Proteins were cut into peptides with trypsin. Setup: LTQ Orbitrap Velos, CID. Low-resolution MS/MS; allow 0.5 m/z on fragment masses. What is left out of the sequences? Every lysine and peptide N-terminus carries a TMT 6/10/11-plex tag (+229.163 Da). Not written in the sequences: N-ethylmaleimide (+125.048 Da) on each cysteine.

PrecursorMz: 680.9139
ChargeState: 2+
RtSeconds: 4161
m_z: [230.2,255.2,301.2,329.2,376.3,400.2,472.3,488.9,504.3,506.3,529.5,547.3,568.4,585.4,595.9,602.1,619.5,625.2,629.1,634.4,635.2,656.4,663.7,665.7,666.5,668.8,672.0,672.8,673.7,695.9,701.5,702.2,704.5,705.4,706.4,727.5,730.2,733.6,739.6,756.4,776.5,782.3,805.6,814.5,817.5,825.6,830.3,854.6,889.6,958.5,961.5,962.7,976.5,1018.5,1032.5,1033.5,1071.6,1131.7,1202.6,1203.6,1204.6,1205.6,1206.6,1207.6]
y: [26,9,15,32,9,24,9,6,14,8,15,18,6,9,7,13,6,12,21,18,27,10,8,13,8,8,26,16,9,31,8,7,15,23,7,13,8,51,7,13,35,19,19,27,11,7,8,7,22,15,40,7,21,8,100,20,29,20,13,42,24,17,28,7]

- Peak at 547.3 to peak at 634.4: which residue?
  Gap: 87.1 | Match: serine (S) | Residue mass: 87.0

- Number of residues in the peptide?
  Number of residues: 11.

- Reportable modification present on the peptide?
  No, nothing to report.

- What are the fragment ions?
  255.2 = y2-NH3; 301.2 = a1; 329.2 = b1; 400.2 = b2; 472.3 = y4; 547.3 = b3; 568.4 = y5-NH3; 585.4 = y5; 634.4 = b4; 656.4 = y6; 672.0 = prec-H2O++; 705.4 = b5; 706.4 = b5 M+1; 727.5 = y7; 776.5 = b6; 814.5 = y8; 889.6 = b7; 958.5 = b8-H2O; 961.5 = y9; 962.7 = y9 M+1; 976.5 = b8; 1032.5 = y10; 1033.5 = y10 M+1; 1071.6 = b9-H2O

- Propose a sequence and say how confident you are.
  VAFSAALSLPR
Est. probability: 0.99